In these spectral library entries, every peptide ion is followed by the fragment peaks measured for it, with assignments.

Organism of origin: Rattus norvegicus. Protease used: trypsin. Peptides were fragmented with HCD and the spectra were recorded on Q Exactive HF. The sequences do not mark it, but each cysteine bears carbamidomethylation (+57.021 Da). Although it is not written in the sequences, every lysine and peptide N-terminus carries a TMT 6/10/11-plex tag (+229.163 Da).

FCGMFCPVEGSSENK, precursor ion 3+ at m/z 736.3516
> 101.072 = 8.1
> 102.056 = 8.6 immonium E
> 104.053 = 17.9 immonium M
> 110.072 = 13.1
> 120.081 = 62.8 immonium F
> 133.043 = 45.1 immonium C(cam)
> 136.076 = 14.4
> 165.103 = 16.0
> 169.134 = 75.3 PV-CO internal
> 175.119 = 15.1
> 183.149 = 14.2
> 197.129 = 30.8 PV internal
> 216.630 = 12.3
> 216.653 = 20.3
> 230.170 = 56.0 cleaved tag
> 248.181 = 23.2
> 274.188 = 7.4
> 326.172 = 27.5 PVE internal
> 357.161 = 9.6 CPV internal
> 376.276 = 55.3 y1
> 436.707 = 9.2
> 471.218 = 11.6
> 490.320 = 57.0 y2
> 503.295 = 6.6
> 537.275 = 7.7 b2
> 561.276 = 8.1
> 588.312 = 6.7 y9²⁺
> 594.291 = 19.0 b3
> 600.351 = 8.0
> 619.364 = 37.7 y3
> 672.432 = 20.4
> 674.363 = 8.2
> 687.416 = 6.2
> 697.333 = 11.9
> 704.409 = 8.8
> 704.910 = 100.0
> 706.395 = 35.8 y4
> 725.331 = 79.8 b4
> 744.413 = 6.6
> 793.427 = 23.5 y5
> 832.440 = 9.2 y6-H2O
> 844.399 = 11.9
> 850.244 = 6.4
> 850.447 = 78.8 y6
> 864.430 = 17.1
> 871.420 = 7.0
> 872.402 = 68.2 b5
> 883.479 = 14.6
> 888.461 = 17.6
> 941.420 = 23.1
> 943.461 = 8.3
> 961.480 = 15.3 y7-H2O
> 977.514 = 6.9
> 979.491 = 51.5 y7
> 1002.513 = 7.9
> 1004.434 = 29.8 a6
> 1019.506 = 9.2
> 1032.431 = 96.1 b6
> 1074.562 = 17.1
> 1097.514 = 6.5
> 1115.516 = 9.4
> 1133.541 = 11.0
> 1175.615 = 19.9 y9
> 1228.573 = 8.2
Estimated confidence: very strong